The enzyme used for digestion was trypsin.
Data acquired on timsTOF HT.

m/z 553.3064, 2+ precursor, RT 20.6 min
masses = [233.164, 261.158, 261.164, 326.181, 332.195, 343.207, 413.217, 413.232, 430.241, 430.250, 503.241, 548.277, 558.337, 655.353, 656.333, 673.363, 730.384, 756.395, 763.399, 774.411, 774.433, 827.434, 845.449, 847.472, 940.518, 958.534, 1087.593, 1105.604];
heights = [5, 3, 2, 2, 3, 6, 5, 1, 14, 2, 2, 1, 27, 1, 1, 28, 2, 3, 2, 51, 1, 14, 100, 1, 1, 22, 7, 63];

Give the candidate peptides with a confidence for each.
FLATDKSPAR
Probability: 0.99

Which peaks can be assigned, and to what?
a(2) 233.164, b(2) 261.158, y(3)-NH3 326.181, b(3) 332.195, y(3) 343.207, y(4)-NH3 413.217, y(4) 430.241, b(5) 548.277, y(5) 558.337, y(6)-H2O 655.353, y(6)-NH3 656.333, y(6) 673.363, y(7)-H2O 756.395, b(7) 763.399, y(7) 774.411, y(8)-H2O 827.434, y(8) 845.449, y(9)-H2O 940.518, y(9) 958.534, precursor 1105.604

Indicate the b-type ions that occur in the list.
b2, b3, b5 and b7.

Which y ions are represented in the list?
y3, y4, y5, y6, y7, y8 and y9.